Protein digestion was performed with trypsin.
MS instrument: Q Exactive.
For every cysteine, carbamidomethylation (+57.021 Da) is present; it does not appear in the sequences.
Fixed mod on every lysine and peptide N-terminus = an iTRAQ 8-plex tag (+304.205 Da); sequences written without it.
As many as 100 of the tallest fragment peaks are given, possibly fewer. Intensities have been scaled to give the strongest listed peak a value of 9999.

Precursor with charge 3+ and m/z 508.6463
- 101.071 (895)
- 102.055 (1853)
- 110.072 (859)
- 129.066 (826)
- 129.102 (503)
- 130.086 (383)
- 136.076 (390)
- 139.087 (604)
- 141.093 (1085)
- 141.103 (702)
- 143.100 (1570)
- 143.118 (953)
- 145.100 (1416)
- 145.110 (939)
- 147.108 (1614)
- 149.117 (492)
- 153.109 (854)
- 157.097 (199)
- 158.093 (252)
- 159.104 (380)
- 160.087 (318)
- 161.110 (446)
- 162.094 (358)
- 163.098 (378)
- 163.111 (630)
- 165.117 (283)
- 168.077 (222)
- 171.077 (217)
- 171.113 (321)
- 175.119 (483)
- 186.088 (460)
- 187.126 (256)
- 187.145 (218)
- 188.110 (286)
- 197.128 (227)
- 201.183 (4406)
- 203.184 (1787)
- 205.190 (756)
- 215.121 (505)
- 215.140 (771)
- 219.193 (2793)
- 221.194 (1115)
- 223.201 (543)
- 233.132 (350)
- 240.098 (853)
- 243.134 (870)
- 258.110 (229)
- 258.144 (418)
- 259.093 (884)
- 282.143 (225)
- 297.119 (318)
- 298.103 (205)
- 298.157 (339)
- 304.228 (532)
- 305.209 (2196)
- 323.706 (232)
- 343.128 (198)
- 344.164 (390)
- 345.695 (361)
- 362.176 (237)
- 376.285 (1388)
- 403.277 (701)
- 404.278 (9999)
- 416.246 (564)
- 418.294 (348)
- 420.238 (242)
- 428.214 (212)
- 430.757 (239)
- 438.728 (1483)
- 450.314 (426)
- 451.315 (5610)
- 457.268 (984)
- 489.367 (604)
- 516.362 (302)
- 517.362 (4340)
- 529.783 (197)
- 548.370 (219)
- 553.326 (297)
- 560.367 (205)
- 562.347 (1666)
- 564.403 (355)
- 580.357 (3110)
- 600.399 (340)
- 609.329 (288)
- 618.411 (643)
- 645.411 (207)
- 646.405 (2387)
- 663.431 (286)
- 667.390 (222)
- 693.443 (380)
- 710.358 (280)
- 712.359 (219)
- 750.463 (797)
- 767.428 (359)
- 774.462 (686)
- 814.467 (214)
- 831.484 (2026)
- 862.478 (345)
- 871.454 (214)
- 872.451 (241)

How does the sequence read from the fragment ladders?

Given a precursor m/z of 508.6463 and a charge of 3+, the neutral mass equals 1522.917 Da.

Take water plus a proton (19.018) as the start and read the y series from the C-terminus:
y1 451.315: +432.297 = K(+304.21)
y2 580.357: +129.042 = E
y3 693.443: +113.086 = L/I
y4 750.463: +57.020 = G
Taking the last y ion from MH+ leaves 773.46 = a gap (residues unknown)

Stepping through the b ions from the N-terminus, beginning from a proton (1.007):
b1 404.278: +403.271 = V with the terminal +304.21
b2 517.362: +113.084 = L/I
b3 646.405: +129.043 = E
b4 774.462: +128.057 = Q
b5 831.484: +57.022 = G
How far from the last b ion to MH+ minus water? 674.43 = a gap (residues unknown)

matched_peptide = VLEQGLEK; calculated_mass = 1522.918 Da. These steps cannot tell L from I.

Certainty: 0.99
Peak identities:
y1 451.32
y2 580.36
y3 693.44
y4 750.46
b1 404.28
b2 517.36
b3 646.41
b4 774.46
b5 831.48
y2-H2O 562.35
y5-H2O²⁺ 430.76
a1 376.29
a2 489.37
a3 618.41
int. LEQG 428.21
imm(Q) 101.07
imm(E) 102.06
intact tag 305.21